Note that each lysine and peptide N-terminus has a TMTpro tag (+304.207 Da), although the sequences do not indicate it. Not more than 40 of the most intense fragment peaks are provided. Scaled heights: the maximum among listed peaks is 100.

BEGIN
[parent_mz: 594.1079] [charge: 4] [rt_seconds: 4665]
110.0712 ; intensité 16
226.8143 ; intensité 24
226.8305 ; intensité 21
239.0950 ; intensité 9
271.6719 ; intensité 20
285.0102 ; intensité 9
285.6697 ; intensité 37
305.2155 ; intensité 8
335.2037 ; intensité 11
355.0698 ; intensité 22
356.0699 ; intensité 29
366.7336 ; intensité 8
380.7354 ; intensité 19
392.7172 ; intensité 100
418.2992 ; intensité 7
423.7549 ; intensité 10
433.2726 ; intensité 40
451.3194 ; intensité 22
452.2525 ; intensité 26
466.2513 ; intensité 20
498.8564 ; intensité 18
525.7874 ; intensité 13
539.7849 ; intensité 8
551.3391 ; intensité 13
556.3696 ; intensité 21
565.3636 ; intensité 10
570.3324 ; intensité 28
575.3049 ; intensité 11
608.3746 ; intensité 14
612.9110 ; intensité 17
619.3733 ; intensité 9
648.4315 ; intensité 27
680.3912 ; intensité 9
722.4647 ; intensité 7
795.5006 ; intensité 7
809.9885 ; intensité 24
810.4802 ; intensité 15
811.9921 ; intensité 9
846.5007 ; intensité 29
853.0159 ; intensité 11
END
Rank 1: QHVDFFALDLKK
Match confidence: firm, 99%
Elemental formula: C93[13C]21H180N20[15N]6O27 | Error: -0.5 ppm | Explained intensity: 53% | Protein match: Large ribosomal subunit protein bL25 (rplY, Q6MJR4) | Protein's organism: Bdellovibrio bacteriovorus | Termini: one end was not made by the enzyme | Residues whose order the peaks leave open: L10-K11
Interpreted peaks: 451.3194 y(1) +K, 498.8564 y(3)^2+ +LK, 556.3696 y(4)^2+ +D, 612.9110 y(5)^2+ +L, 648.4315 y(6)^2+ +A, 795.5006 y(8)^2+ +FF, 853.0159 y(9)^2+ +D, 433.2726 b(1) +Q, 570.3324 b(2) +H, 285.6697 b(2)^2+, 335.2037 b(3)^2+ +V, 392.7172 b(4)^2+ +D, 466.2513 b(5)^2+ +F, 539.7849 b(6)^2+ +F, 575.3049 b(7)^2+ +A, 110.0712 H immonium, 305.2155 cleaved tag

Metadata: Proteins were subjected to digestion with trypsin. Measurements were performed with Orbitrap Fusion Lumos as the instrument.